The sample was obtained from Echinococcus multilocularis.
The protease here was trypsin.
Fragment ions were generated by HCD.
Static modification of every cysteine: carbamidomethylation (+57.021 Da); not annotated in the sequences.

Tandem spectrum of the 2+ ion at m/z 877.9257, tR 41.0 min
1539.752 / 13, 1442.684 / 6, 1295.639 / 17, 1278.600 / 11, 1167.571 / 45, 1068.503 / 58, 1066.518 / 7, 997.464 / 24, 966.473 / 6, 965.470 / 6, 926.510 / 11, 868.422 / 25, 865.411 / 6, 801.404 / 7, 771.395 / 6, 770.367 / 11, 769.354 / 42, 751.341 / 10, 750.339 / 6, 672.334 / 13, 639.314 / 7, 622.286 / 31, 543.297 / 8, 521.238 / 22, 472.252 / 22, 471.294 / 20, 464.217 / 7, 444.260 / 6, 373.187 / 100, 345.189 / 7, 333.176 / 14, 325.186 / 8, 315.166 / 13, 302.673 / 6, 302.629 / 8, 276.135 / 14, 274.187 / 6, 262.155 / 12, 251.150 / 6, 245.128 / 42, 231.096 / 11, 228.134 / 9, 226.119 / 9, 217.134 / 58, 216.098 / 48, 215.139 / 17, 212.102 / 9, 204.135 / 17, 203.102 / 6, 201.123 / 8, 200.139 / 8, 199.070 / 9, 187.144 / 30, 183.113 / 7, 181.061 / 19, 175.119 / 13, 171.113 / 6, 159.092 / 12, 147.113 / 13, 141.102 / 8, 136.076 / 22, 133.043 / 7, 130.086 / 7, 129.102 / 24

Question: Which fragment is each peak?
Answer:
mz,ion
147.113,y1 +K
204.135,y2 +G
333.176,y3 +E
464.217,y4 +M
521.238,y5 +G
622.286,y6 +T
769.354,y7 +F
868.422,y8 +V
997.464,y9 +E
1068.503,y10 +A
1167.571,y11 +V
1295.639,y12 +Q
1539.752,y14 +PF
216.098,b2 +SQ
129.102,y1-18
130.086,y1-17
315.166,y3-18
751.341,y7-18
1278.600,y12-17
639.314,y12-18(2+)
199.070,b2-17
171.113,int(VA)
200.139,int(QV-28)
217.134,int(PF-28)
226.119,int(QP)
228.134,int(QV)
245.128,int(PF)
276.135,int(FQ)
373.187,int(QPF)
472.252,int(PFQV)
672.334,int(PFQVAE)

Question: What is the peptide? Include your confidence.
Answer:
#1 SQPFQVAEVFTGMEGK 0.99

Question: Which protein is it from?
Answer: ATP synthase subunit beta (EmuJ_000752000, A0A068YCF1), residues 461 to 476.

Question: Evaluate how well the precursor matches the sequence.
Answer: Against the calculated m/z of 877.9245, the error is +1.3 ppm.

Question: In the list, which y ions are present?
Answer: y1, y2, y3, y4, y5, y6, y7, y8, y9, y10, y11, y12 and y14.